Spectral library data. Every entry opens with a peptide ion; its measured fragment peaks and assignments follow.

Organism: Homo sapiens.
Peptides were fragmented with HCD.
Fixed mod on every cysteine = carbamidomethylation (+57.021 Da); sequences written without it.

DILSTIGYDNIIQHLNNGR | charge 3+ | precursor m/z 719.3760
156.102 4
175.119 4 y1
183.113 5
187.144 7
193.097 5
199.180 12 internal-IL-28
201.123 100 a2
227.175 4 internal-IL
229.118 57 b2
230.077 3 internal-DN
232.141 5 y2
266.149 8
284.161 11
297.181 3
336.118 3 internal-GYD
342.202 21 b3
343.161 4 internal-DNI
346.184 5 y3
399.187 4
411.223 5 b4-18
450.162 4 internal-GYDN
460.226 20 y4
476.258 4 y8^2
494.260 11
512.271 9 b5-18
518.226 5
519.295 6
535.254 6
546.223 7
563.246 9
573.311 19 y5
589.821 12 y10^2
647.341 6 y11^2
659.303 4
676.333 4
693.348 4 y6-17
710.369 35 y6
728.865 10 y12^2
748.870 11 y13-17^2
757.378 55 y13^2
805.407 4 y14-17^2
813.924 23 y14^2
821.408 7 y7-17
838.427 41 y7
855.932 3 y15-17^2
864.439 11 y15^2
889.950 4
890.455 6
898.957 3 y16-18^2
899.460 5 y16-18^2+i
900.843 5
907.960 21 y16^2
951.512 41 y8
955.995 3 y17-17^2
961.492 5
964.394 11
964.534 4
1010.529 3
1020.946 3
1054.532 3
1064.608 7 y9
1178.642 11 y10
1293.676 8 y11
1513.750 11 y13
Match confidence: 0.99